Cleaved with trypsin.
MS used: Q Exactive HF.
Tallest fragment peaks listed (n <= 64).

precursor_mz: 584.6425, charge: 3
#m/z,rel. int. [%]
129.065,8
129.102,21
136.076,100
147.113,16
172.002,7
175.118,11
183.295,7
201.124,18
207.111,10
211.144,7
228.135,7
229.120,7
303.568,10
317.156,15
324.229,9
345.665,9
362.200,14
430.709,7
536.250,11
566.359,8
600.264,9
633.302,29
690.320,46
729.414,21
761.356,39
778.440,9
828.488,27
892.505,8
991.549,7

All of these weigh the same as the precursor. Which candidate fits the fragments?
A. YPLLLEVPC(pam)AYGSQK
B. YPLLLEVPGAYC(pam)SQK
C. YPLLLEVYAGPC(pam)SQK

Result: C, YPLLLEVYAGPC(pam)SQK. b and y ions matched to peaks: 5 for A, 6 for B and 11 for C.

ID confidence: 90%
Fragment ions:
m/z 147.113: y1
m/z 362.200: y3
m/z 536.250: y4
m/z 633.302: y5
m/z 317.156: y5++
m/z 690.320: y6
m/z 345.665: y6++
m/z 761.356: y7
m/z 729.414: b6
m/z 828.488: b7
m/z 991.549: b8
m/z 129.102: y1-H2O
m/z 129.065: internal AG
m/z 201.124: internal EV-CO
m/z 211.144: internal PL
m/z 229.120: internal EV
m/z 324.229: internal PLL
m/z 136.076: imm. Y